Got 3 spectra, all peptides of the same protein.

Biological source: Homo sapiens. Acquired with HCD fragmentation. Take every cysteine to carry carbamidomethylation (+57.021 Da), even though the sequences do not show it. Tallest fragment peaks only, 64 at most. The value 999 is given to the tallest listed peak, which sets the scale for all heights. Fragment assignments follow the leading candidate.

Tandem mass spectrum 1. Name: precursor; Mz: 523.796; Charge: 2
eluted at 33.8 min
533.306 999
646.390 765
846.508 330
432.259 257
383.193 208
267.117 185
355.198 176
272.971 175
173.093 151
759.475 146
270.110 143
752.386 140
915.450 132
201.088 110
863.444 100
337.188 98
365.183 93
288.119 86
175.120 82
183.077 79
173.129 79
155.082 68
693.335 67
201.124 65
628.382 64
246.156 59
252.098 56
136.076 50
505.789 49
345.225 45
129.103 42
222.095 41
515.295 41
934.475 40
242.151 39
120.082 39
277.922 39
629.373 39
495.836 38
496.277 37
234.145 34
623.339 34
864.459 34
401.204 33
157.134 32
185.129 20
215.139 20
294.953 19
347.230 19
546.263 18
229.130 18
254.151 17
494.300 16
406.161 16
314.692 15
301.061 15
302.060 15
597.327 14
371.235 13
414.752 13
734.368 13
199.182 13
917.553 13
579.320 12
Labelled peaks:
a2: 173.09
SL-28 internal: 173.13
y1: 175.12
b2-18: 183.08
b2: 201.09
SL internal: 201.12
LT internal: 215.14
y2-17: 229.13
y2: 246.16
b3-18: 270.11
b3: 288.12
y6-18^2+: 314.69
y3: 345.23
y7-18^2+: 371.24
b4-18: 383.19
b4: 401.20
y8-18^2+: 414.75
y4: 432.26
b5-18: 496.28
y5-18: 515.30
y5: 533.31
b6-18: 597.33
y6-18: 628.38
y6: 646.39
y7: 759.48
y8: 846.51
y9: 917.55
Possible peptides:
1. EASLLTSVAR (confidence 99%)

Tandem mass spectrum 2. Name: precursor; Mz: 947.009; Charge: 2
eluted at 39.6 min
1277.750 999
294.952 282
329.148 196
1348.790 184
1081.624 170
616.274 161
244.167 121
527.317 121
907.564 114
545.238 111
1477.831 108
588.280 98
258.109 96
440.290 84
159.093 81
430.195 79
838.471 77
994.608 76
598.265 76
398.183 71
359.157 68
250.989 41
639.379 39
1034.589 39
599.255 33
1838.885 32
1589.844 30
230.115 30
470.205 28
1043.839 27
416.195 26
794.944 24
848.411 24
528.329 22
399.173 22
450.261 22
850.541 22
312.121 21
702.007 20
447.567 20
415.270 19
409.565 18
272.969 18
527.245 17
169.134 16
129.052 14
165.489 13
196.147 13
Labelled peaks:
immonium W: 159.09
TQ internal: 230.12
y2: 244.17
QE internal: 258.11
QEA internal: 329.15
TQE internal: 359.16
b3-18: 398.18
b3: 416.20
TQEA internal: 430.20
y4: 440.29
y5: 527.32
b4: 545.24
a5: 588.28
b5-18: 598.27
b5: 616.27
y13^2+: 639.38
y8: 850.54
y9: 907.56
y11: 1081.62
y13: 1277.75
y14: 1348.79
y15: 1477.83
Possible peptides:
1. WTQEAPVSSGPLLSPVPK (confidence 99%)

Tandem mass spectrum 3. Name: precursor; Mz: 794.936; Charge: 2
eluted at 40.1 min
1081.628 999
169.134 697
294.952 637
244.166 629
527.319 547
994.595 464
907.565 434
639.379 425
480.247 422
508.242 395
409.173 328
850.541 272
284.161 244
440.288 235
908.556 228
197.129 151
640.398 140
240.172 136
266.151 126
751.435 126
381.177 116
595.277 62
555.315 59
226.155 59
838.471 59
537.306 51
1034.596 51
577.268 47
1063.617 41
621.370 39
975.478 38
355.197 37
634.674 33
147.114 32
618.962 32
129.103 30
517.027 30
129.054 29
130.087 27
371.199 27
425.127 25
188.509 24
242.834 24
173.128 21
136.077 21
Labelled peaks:
y1-18: 129.10
y1-17: 130.09
y1: 147.11
PV-28 internal: 169.13
PV internal: 197.13
y2-18: 226.16
y2: 244.17
PVS-18 internal: 266.15
PVS internal: 284.16
APVS internal: 355.20
a4: 381.18
b4: 409.17
y4: 440.29
a5: 480.25
b5: 508.24
y5: 527.32
b6-18: 577.27
b6: 595.28
y13^2+: 639.38
y8: 850.54
y9: 907.57
y10: 994.60
y11-18: 1063.62
y11: 1081.63
Possible peptides:
1. [-17.0265]-QEAPVSSGPLLSPVPK (confidence 99%)

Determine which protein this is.
Dapper homolog 2 (DACT2, Q5SW24).

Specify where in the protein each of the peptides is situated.
EASLLTSVAR (594-603), WTQEAPVSSGPLLSPVPK (729-746), QEAPVSSGPLLSPVPK (731-746).

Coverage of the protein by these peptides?
4% of the protein: 28 of 774 residues.